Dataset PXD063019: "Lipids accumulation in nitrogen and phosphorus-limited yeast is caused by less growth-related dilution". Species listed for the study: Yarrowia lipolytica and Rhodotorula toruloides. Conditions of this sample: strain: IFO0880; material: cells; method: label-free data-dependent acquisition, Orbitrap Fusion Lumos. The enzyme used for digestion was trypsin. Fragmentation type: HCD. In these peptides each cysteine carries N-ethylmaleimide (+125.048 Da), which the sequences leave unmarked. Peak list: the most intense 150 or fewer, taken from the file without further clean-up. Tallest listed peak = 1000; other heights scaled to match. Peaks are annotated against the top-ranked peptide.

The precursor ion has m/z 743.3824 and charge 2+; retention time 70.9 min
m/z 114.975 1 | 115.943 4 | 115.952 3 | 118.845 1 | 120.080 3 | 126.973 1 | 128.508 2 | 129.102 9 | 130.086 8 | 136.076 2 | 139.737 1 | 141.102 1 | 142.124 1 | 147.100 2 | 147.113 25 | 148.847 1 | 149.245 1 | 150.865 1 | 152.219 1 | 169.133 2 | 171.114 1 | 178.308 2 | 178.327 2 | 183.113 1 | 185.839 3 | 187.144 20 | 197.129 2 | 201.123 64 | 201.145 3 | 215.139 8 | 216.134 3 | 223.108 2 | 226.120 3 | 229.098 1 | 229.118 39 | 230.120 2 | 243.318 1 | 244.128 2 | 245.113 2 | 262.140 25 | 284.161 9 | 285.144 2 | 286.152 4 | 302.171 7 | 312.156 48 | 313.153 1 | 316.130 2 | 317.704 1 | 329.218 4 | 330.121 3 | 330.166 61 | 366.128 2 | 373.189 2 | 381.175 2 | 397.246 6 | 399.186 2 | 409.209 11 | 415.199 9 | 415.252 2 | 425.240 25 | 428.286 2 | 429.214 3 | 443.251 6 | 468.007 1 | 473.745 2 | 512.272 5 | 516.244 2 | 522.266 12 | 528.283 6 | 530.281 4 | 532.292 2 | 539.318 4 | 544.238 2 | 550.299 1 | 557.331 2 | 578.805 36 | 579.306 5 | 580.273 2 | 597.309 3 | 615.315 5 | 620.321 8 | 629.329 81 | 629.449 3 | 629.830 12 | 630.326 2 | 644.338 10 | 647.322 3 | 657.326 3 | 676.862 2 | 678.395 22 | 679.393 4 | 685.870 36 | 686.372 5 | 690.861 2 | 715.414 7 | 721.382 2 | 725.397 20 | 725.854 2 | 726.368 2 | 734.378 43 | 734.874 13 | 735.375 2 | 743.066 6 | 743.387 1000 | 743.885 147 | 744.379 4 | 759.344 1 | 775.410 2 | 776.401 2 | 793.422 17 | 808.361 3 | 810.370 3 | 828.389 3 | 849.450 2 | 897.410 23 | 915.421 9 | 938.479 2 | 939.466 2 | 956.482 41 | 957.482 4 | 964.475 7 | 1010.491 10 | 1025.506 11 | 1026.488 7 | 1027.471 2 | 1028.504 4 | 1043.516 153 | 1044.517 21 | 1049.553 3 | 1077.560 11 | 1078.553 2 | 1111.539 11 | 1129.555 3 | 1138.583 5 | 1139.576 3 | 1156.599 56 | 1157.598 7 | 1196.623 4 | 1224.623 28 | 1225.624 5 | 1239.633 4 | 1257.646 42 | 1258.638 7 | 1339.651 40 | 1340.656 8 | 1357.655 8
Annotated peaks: 147.113 y1 | 262.140 y2 | 409.209 y3 | 678.395 y5 | 793.422 y6 | 956.482 y7 | 1043.516 y8 | 522.266 y8^2 | 1156.599 y9 | 578.805 y9^2 | 1257.646 y10 | 629.329 y10^2 | 685.870 y11^2 | 229.118 b2 | 330.166 b3 | 443.251 b4 | 530.281 b5 | 964.475 b8 | 1077.560 b9 | 1224.623 b10 | 1339.651 b11 | 129.102 y1-18 | 130.086 y1-17 | 244.128 y2-18 | 245.113 y2-17 | 775.410 y6-18 | 776.401 y6-17 | 938.479 y7-18 | 939.466 y7-17 | 1025.506 y8-18 | 1026.488 y8-17 | 1138.583 y9-18 | 1239.633 y10-18 | 620.321 y10-18^2 | 676.862 y11-18^2 | 312.156 b3-18 | 425.240 b4-18 | 512.272 b5-18 | 201.123 a2 | 302.171 a3 | 415.252 a4 | 734.378 prec-18^2 | 743.387 prec^2 | 187.144 internal LT-28 | 197.129 internal LT-18 | 215.139 internal LT | 366.128 internal SYD | 532.292 internal DRLF | 120.080 immonium F | 136.076 immonium Y | 230.120 b2 isotope | 579.306 y9^2 isotope | 629.830 y10^2 isotope | 630.326 y10^2 2nd isotope | 679.393 y5 isotope | 686.372 y11^2 isotope | 734.874 prec-18^2 isotope | 735.375 prec-18^2 2nd isotope | 743.885 prec^2 isotope | 957.482 y7 isotope | 1044.517 y8 isotope | 1157.598 y9 isotope | 1225.624 b10 isotope | 1258.638 y10 isotope | 1340.656 b11 isotope
Peptide matches:
1) DLTISYDRLFDK - 99%
Modified residues: none
Backbone bonds with an ion: 11 of 11
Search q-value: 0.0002
Precursor neutral mass: 1484.750 Da